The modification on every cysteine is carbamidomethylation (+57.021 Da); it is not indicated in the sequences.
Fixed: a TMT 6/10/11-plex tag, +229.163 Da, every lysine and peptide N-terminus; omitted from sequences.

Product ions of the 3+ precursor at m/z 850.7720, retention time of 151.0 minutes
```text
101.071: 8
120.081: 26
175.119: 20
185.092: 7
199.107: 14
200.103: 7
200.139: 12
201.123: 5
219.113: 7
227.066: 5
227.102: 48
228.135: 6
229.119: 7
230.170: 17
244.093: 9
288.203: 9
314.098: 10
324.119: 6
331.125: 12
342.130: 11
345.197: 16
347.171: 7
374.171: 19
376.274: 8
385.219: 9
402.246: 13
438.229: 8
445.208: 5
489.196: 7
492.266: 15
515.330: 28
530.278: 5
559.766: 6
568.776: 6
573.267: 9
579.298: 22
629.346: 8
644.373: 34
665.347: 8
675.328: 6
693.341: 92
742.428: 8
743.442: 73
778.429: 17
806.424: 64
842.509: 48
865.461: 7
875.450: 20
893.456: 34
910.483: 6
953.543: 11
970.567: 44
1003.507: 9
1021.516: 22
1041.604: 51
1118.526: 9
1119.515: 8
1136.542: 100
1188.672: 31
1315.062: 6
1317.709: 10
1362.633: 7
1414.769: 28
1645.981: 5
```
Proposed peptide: DFSNLSQDPEFAQVVELNLR
How sure: very high, 99%
Next best: nothing close
Modifications: only the fixed ones
Elemental formula: C110[13C]4H177N28[15N]O37
Precursor error: -0.9 ppm
Neutral mass: 2549.294 Da
What each peak is: immonium Q = 101.071 | immonium F = 120.081 | y1 = 175.119 | int. PE-CO = 199.107 | int. AQ = 200.103 | int. NL-CO = 200.139 | int. LS = 201.123 | int. FA = 219.113 | int. PE = 227.102 | int. NL = 228.135 | int. VE = 229.119 | intact tag = 230.170 | int. QD = 244.093 | y2 = 288.203 | int. DPE-H2O = 324.119 | int. SQD = 331.125 | int. DPE = 342.130 | b1 = 345.197 | int. FAQ = 347.171 | int. PEF = 374.171 | y3-NH3 = 385.219 | y3 = 402.246 | int. PEFA = 445.208 | int. DPEF = 489.196 | b2 = 492.266 | y4 = 515.330 | int. PEFAQ = 573.267 | b3 = 579.298 | y5 = 644.373 | a4 = 665.347 | b4-H2O = 675.328 | b4 = 693.341 | y6 = 743.442 | a5 = 778.429 | b5 = 806.424 | y7 = 842.509 | a6 = 865.461 | b6-H2O = 875.450 | b6 = 893.456 | y8-NH3 = 953.543 | y8 = 970.567 | b7-H2O = 1003.507 | b7 = 1021.516 | y9 = 1041.604 | b8-H2O = 1118.526 | b8-NH3 = 1119.515 | b8 = 1136.542 | y10 = 1188.672 | y11 = 1317.709 | b10 = 1362.633 | y12 = 1414.769

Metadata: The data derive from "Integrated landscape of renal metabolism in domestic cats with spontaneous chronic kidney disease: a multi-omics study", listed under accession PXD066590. The analysed material came from Felis catus. Sample details: material: kidney medulla. Peptides were produced with trypsin as the protease. Source instrument: Orbitrap Fusion Lumos.